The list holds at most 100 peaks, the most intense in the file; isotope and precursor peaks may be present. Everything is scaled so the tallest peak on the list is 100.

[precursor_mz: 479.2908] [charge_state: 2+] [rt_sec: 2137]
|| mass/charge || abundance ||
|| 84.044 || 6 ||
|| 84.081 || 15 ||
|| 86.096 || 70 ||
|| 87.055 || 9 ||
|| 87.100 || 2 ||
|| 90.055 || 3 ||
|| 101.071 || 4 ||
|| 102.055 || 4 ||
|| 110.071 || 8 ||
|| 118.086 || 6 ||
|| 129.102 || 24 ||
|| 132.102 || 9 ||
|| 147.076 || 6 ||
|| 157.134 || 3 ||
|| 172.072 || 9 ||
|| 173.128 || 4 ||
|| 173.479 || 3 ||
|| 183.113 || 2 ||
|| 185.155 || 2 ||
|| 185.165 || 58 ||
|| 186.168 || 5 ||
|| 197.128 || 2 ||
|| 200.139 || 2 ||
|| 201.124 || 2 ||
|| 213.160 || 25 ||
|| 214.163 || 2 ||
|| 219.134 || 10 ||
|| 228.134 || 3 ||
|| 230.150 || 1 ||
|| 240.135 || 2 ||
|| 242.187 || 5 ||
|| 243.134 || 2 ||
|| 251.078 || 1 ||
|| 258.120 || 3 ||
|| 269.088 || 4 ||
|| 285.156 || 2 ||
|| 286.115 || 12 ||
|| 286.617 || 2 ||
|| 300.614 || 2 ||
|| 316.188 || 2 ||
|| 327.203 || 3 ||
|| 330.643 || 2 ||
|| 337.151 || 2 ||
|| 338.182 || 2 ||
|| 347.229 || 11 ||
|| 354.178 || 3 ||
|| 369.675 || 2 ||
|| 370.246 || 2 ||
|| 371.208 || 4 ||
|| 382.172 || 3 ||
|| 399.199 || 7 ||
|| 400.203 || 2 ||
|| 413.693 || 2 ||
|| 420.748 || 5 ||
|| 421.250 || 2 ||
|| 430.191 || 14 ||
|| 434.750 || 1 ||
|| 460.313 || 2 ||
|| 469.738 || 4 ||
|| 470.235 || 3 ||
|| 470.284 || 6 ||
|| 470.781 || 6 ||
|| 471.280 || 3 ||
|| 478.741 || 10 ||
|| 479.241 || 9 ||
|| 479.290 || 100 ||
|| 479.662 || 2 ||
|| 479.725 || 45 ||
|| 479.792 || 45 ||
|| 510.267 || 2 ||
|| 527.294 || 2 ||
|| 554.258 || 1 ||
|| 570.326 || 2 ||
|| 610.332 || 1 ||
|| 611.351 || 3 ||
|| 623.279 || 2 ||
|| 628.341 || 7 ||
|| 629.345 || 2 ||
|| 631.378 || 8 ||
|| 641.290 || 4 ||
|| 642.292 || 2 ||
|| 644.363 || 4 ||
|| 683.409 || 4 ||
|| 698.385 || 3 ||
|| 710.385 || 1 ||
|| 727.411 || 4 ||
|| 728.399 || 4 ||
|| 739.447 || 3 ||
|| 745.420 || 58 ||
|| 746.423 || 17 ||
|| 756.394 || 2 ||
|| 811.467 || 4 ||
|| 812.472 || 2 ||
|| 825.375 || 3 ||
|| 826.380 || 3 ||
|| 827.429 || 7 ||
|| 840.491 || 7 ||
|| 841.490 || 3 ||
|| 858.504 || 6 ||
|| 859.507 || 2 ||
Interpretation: VINGNIKTV [high]
Modifications: none | Calculated monoisotopic mass: 956.5655 Da | Matched intensity: 68% | Backbone bonds with an ion: 7 of 8 | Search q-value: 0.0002 | Source protein: Eukaryotic translation initiation factor 3 subunit G (EIF3G, O75821) | Residues whose order the peaks leave open: G4-N5
Interpreted peaks:
  118.09 y1
  219.13 y2
  347.23 y3
  460.31 y4
  631.38 y6
  745.42 y7
  858.50 y8
  213.16 b2
  327.20 b3
  611.35 b6
  739.45 b7
  840.49 b8
  420.75 b8^2
  201.12 y2-H2O
  727.41 y7-H2O
  728.40 y7-NH3
  185.17 a2
  470.28 precursor-H2O^2
  479.29 precursor^2
  172.07 internal NG
  200.14 internal IN-CO
  228.13 internal IN
  230.15 internal KT
  242.19 internal IK
  285.16 internal ING
  286.12 internal NGN
  399.20 internal INGN
  84.08 immonium K-NH3
  86.10 immonium L/I
  87.06 immonium N
  87.10 immonium L/I+i
  186.17 a2+i
  214.16 b2+i
  400.20 internal INGN+i
  421.25 b8^2+i
  470.78 precursor-H2O^2+i
  471.28 precursor-H2O^2+2i
  479.79 precursor^2+i
  746.42 y7+i
  841.49 b8+i
  859.51 y8+i

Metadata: Origin (species): Homo sapiens. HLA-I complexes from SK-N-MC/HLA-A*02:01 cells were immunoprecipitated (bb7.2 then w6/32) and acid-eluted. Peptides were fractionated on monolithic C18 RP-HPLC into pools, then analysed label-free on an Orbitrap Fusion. Conditions of this sample: run type: fraction series; strain: SK-N-MC expressing HLA-A*02:01; material: cells; health: Ewing sarcoma; treatment: interferon gamma; dose: 100 IU/mL; time: 24 h; extract: HLA class I peptides (bb7.2 immunoprecipitation); fraction: 3. Digestion protocol: none (no protease). Tandem mass spectra were obtained on Orbitrap Fusion by means of HCD fragmentation.